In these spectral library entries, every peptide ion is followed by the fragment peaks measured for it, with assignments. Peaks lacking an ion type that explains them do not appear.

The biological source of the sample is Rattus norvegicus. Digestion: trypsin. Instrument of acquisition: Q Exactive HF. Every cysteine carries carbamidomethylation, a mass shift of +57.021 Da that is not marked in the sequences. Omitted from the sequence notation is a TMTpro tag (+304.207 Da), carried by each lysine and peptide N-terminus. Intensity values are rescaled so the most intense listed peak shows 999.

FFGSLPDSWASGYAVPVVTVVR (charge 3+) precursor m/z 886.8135
120.081	19	imm. F
136.076	87	imm. Y
159.092	410	imm. W
169.133	33	internal VP-CO
175.119	67	y1
185.092	17	internal PD-CO
197.128	40	internal VP
213.087	116	internal PD
235.108	12	internal YA
246.124	21	internal SW-CO
257.161	13	y2-NH3
258.124	14	internal WA
274.119	30	internal SW
274.187	15	y2
282.109	112	internal PDS-H2O
292.129	20	internal FGS
296.197	38	internal VPV
300.119	150	internal PDS
308.124	26	internal SGY
327.145	12	internal SWA-H2O
345.156	14	internal SWA
373.256	14	y3
379.161	34	internal ASGY
397.246	28	internal PVVT
424.288	20	a1
452.283	99	b1
474.303	44	y4
486.198	35	internal PDSW
496.313	21	internal PVVTV
557.235	21	internal PDSWA
573.372	45	y5
595.381	16	internal PVVTVV
599.351	69	b2
644.268	13	internal PDSWAS
656.374	56	b3
672.441	21	y6
715.410	46	a4
725.395	136	b4-H2O
743.405	375	b4
752.467	35	y7-NH3
769.493	919	y7
828.494	145	a5
838.478	217	b5-H2O
856.489	999	b5
868.561	317	y8
939.599	404	y9
953.540	13	b6
1068.569	172	b7
1102.662	212	y10
1127.608	30	a8
1137.590	203	b8-H2O
1155.601	326	b8
1159.684	332	y11
1228.705	23	y12-H2O
1246.716	500	y12
1299.742	24	y13-H2O
1313.684	29	a9
1317.753	222	y13
1323.670	126	b9-H2O
1341.682	50	b9
1384.726	13	a10
1394.707	49	b10-H2O
1412.718	56	b10
1481.740	13	b11-H2O
1499.752	13	b11
1503.834	25	y14
1538.762	25	b12-H2O
1556.771	19	b12
Confidence: 0.99

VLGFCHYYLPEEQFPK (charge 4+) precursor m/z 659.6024
110.071	999	imm. H
120.081	778	imm. F
136.076	75	imm. Y
305.214	90	intact tag
356.146	135	internal PEE
376.288	64	a1
404.283	232	b1
451.320	137	y1
484.203	193	internal PEEQ
517.367	148	b2
548.372	75	y2
574.388	415	b3
631.272	111	internal PEEQF
693.462	135	a4
721.457	487	b4
990.547	223	a6
1018.545	429	b6
1064.560	64	y6-NH3
1153.615	149	a7
1181.609	273	b7
1454.786	166	y9
1617.849	154	y10
1754.908	99	y11
2232.093	67	y15
2635.391	59	p
Confidence: 0.99

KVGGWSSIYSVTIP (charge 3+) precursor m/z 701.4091
116.070	207	y1
136.076	308	imm. Y
159.092	32	imm. W
173.128	16	internal SI-CO
183.113	41	internal SI-H2O
201.123	28	internal SI
223.108	27	internal YS-CO
229.155	25	y2
233.092	16	internal YS-H2O
251.103	43	internal YS
270.145	116	internal SSI-H2O
288.155	24	internal SSI
305.214	25	intact tag
447.306	14	b3(2+)
737.517	37	b1
836.584	42	b2
937.535	12	b12(2+)
950.627	88	b4
1108.711	77	a5
1136.706	173	b5
1195.749	13	a6
1205.728	78	b6-H2O
1223.738	186	b6
1282.776	69	a7
1292.760	549	b7-H2O
1310.771	999	b7
1395.860	245	a8
1405.844	324	b8-H2O
1423.855	923	b8
1558.922	95	a9
1586.917	453	b9
1645.957	53	a10
1655.939	400	b10-H2O
1673.949	346	b10
1755.006	73	b11-H2O
1856.054	243	b12-H2O
Confidence: 0.99

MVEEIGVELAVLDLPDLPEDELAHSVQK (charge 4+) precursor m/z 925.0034
143.118	18	internal IG-CO
157.097	50	internal GV
171.112	21	internal IG
185.128	14	internal LA
201.123	17	internal VE-CO
213.087	81	internal PD
215.139	15	internal EI-CO
229.118	64	internal VE
243.134	28	internal EI
284.197	13	internal LAV
286.139	75	internal GVE
305.214	13	intact tag
314.171	29	internal ELA
326.171	67	internal DLP
328.186	46	internal VLD
342.129	23	internal PED
342.202	20	internal VEL
399.223	68	internal EIGV
413.239	18	internal VELA
436.255	23	b1
441.198	16	internal DLPD
451.319	77	y1
471.172	27	internal PEDE
535.322	40	b2
552.265	12	internal PDLPE
562.350	14	y2-NH3
579.378	99	y2
584.256	28	internal PEDEL
655.294	30	internal PEDELA
664.364	92	b3
665.868	17	y9(2+)
667.293	30	internal PDLPED
678.446	79	y3
765.478	209	y4
775.398	25	b4-H2O
793.407	376	b4
884.525	18	y5-H2O
888.480	39	b5-H2O
902.537	232	y5
906.491	429	b5
945.502	55	b6-H2O
963.513	976	b6
973.574	138	y6
1034.587	32	a7
1044.571	45	b7-H2O
1062.581	683	b7
1086.658	60	y7
1173.613	38	b8-H2O
1191.624	701	b8
1215.701	63	y8
1286.697	15	b9-H2O
1304.709	277	b9
1330.728	26	y9
1375.745	210	b10
1459.772	28	y10
1474.812	31	b11
1538.810	48	y11-H2O
1556.823	575	y11
1651.896	27	y12-H2O
1669.906	248	y12
1766.911	11	y13-H2O
1784.933	57	y13
1863.972	82	y14-H2O
1881.985	999	y14
1977.058	20	y15-H2O
1995.069	172	y15
2092.082	31	y16-H2O
2110.097	194	y16
2205.169	19	y17-H2O
2223.181	133	y17
2322.248	49	y18
2393.282	20	y19
Confidence: 0.99